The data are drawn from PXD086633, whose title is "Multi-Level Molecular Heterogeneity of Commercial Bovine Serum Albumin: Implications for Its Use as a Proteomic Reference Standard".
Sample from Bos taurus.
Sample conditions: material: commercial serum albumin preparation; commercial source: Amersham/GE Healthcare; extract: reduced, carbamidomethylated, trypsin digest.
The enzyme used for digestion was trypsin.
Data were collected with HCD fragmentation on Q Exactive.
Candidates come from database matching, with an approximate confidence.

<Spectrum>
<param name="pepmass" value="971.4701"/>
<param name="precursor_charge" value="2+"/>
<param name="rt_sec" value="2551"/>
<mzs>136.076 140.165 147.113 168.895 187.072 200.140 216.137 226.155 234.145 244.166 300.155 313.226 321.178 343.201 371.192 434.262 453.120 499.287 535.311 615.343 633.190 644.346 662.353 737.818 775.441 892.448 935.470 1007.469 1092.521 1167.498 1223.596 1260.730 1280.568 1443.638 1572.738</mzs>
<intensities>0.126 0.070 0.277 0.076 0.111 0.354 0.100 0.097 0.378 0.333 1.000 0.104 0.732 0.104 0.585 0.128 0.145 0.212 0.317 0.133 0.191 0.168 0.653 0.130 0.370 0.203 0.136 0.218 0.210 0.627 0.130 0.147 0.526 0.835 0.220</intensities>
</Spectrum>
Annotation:
- 147.113: y1+ +K
- 234.145: y2+ +S
- 321.178: y3+ +S
- 434.262: y4+ +I
- 535.311: y5+ +T
- 892.448: y8+ +NQD
- 1007.469: y9+ +D
- 1167.498: y10+ +C[+57.0215]
- 1280.568: y11+ +I
- 1443.638: y12+ +Y
- 187.072: b2+ +AD
- 300.155: b3+ +L
- 371.192: b4+ +A
- 499.287: b5+ +K
- 662.353: b6+ +Y
- 775.441: b7+ +I
- 935.470: b8+ +C[+57.0215]
- 216.137: y2-H2O+
- 644.346: b6-H2O+
- 343.201: a4+
- 200.140: AK internal
- 313.226: LAK internal
- 136.076: imm. Y
Interpretation: ADLAKYIC[+57.0215]DNQDTISSK
Probability correct: 99%
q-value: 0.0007 | Protein: Albumin (ALB, P02769) | Residues: 281-297 | Residues the ladder does not order: A1-D2, N10-D12